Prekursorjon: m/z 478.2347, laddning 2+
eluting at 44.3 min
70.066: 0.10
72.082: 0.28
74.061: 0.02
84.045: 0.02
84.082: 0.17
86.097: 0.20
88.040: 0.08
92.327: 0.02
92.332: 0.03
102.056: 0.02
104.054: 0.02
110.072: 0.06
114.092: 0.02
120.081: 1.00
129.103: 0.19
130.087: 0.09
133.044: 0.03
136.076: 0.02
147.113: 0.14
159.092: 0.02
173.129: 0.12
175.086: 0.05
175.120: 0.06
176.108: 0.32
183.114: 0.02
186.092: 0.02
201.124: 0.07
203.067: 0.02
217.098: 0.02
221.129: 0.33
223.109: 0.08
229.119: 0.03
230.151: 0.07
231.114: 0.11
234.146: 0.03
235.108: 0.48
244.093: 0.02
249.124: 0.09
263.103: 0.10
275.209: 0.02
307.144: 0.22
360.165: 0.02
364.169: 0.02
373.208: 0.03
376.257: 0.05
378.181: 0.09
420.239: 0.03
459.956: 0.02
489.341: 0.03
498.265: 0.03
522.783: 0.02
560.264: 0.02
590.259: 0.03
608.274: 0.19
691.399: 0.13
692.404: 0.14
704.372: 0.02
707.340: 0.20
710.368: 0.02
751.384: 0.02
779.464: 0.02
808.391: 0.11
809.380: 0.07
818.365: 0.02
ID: FTVETAC(+57.02)K
Estimated confidence: 99%
Molecular formula: C41H66N10O14S | Mass error: +7.1 ppm | Intensity explained: 58% | Bond coverage: 6 of 7 | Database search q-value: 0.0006 | From protein: DNA topoisomerase 2-beta (Top2b, Q64511) | Protein positions: 186-193 | Residues whose order the peaks leave open: E4-T5
Fragment assignments:
70.066: 0.10 [n/a]
72.082: 0.28 [immonium V]
74.061: 0.02 [immonium T]
84.045: 0.02 [immonium E-18]
84.082: 0.17 [immonium K-17]
86.097: 0.20 [n/a]
88.040: 0.08 [n/a]
92.327: 0.02 [n/a]
92.332: 0.03 [n/a]
102.056: 0.02 [immonium E]
104.054: 0.02 [n/a]
110.072: 0.06 [n/a]
114.092: 0.02 [n/a]
120.081: 1.00 [immonium F]
129.103: 0.19 [y1-18]
130.087: 0.09 [y1-17]
133.044: 0.03 [immonium C(cam)]
136.076: 0.02 [n/a]
147.113: 0.14 [y1]
159.092: 0.02 [n/a]
173.129: 0.12 [int TV-28]
175.086: 0.05 [n/a]
175.120: 0.06 [n/a]
176.108: 0.32 [n/a]
183.114: 0.02 [int TV-18]
186.092: 0.02 [n/a]
201.124: 0.07 [int TV]
203.067: 0.02 [n/a]
217.098: 0.02 [n/a]
221.129: 0.33 [a2]
223.109: 0.08 [n/a]
229.119: 0.03 [int VE]
230.151: 0.07 [n/a]
231.114: 0.11 [b2-18]
234.146: 0.03 [n/a]
235.108: 0.48 [n/a]
244.093: 0.02 [n/a]
249.124: 0.09 [b2]
263.103: 0.10 [n/a]
275.209: 0.02 [n/a]
307.144: 0.22 [y2]
360.165: 0.02 [n/a]
364.169: 0.02 [n/a]
373.208: 0.03 [n/a]
376.257: 0.05 [n/a]
378.181: 0.09 [y3]
420.239: 0.03 [n/a]
459.956: 0.02 [n/a]
489.341: 0.03 [n/a]
498.265: 0.03 [n/a]
522.783: 0.02 [n/a]
560.264: 0.02 [n/a]
590.259: 0.03 [y5-18]
608.274: 0.19 [y5]
691.399: 0.13 [n/a]
692.404: 0.14 [n/a]
704.372: 0.02 [n/a]
707.340: 0.20 [y6]
710.368: 0.02 [n/a]
751.384: 0.02 [n/a]
779.464: 0.02 [n/a]
808.391: 0.11 [y7]
809.380: 0.07 [n/a]
818.365: 0.02 [n/a]

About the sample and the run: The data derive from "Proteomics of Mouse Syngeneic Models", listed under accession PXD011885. Organism(s): Mus musculus. Conditions of this sample: strain: F9; tumor type: teratocarcinoma; extract: membrane-enriched fraction. Peptides were generated by digestion with trypsin. Instrument: Q Exactive, HCD.